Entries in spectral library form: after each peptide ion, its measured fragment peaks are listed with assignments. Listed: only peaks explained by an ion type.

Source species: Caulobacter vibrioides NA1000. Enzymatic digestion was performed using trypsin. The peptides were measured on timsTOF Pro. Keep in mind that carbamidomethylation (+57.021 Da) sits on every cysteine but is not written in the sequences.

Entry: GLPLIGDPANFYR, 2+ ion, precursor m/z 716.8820
211.144 , 48 = int(LP);
268.165 , 54 = b3;
286.139 , 15 = int(IGD);
324.226 , 58 = int(LPL);
353.255 , 53 = a4;
381.250 , 191 = b4;
466.340 , 61 = a5;
494.330 , 49 = b5;
496.273 , 168 = int(PLIGD);
526.766 , 40 = y9^2;
583.307 , 29 = y10^2;
670.322 , 16 = y5;
750.356 , 22 = y6-NH3;
767.382 , 458 = y6;
882.413 , 44 = y7;
939.433 , 385 = y8;
1052.512 , 291 = y9;
1165.596 , 36 = y10;
1262.652 , 999 = y11
Match probability: 99%

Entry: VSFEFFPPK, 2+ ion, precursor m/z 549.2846
226.155 , 170 = y2-H2O;
341.219 , 999 = y3;
424.186 , 126 = int(FEF);
488.284 , 108 = y4;
635.364 , 152 = y5;
764.399 , 214 = y6;
911.468 , 462 = y7;
998.506 , 246 = y8
Match probability: 99%

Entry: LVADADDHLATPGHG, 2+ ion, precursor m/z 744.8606
213.161 , 143 = b2;
284.197 , 81 = b3;
286.139 , 88 = int(VAD);
302.100 , 265 = int(DAD);
367.173 , 991 = y4;
468.221 , 883 = y5;
470.264 , 84 = b5;
539.250 , 417 = y6;
545.750 , 277 = y11^2;
629.775 , 190 = y13-H2O^2;
652.341 , 235 = y7;
688.319 , 169 = y14^2;
700.314 , 198 = b7;
789.398 , 286 = y8;
950.459 , 216 = b9;
1021.485 , 256 = b10;
1090.482 , 85 = y11;
1122.553 , 108 = b11;
1276.552 , 999 = y13;
1276.635 , 100 = b13;
1413.675 , 568 = b14
Match probability: 99%